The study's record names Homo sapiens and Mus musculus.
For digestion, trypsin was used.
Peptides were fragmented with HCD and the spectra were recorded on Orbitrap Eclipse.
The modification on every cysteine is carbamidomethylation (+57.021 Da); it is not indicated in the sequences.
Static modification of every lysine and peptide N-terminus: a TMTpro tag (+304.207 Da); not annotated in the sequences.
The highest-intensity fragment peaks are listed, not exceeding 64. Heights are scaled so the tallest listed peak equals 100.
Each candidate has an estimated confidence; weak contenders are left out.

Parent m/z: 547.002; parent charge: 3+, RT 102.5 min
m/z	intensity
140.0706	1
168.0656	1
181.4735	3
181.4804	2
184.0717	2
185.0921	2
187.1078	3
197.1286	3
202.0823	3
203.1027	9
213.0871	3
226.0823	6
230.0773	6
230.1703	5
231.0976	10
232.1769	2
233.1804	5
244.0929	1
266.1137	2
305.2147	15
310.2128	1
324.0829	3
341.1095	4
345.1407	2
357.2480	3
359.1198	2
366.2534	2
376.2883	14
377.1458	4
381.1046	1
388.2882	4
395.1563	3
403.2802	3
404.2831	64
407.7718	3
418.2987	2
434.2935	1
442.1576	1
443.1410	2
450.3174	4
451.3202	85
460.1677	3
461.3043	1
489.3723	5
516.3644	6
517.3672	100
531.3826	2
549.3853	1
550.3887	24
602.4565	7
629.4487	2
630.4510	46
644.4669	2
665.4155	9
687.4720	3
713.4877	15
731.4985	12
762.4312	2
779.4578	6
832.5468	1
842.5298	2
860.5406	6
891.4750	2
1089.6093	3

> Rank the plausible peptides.
* VLITENDVK [99%]

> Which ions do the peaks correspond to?
int ND-CO (202.08), int TE-CO (203.10), int TE-H2O (213.09), int EN-H2O (226.08), int ND (230.08), int TE (231.10), int EN (244.09), tag ion (305.21), int END-H2O (341.11), int TEN (345.14), int END (359.12), a1 (376.29), b1 (404.28), y1-NH3 (434.29), y1 (451.32), int TEND (460.17), a2 (489.37), b2 (517.37), y2 (550.39), a3 (602.46), b3 (630.45), y3 (665.42), b4-H2O (713.49), b4 (731.50), y4-NH3 (762.43), y4 (779.46), a5 (832.55), b5-H2O (842.53), b5 (860.54), y5-NH3 (891.48), b7 (1089.61)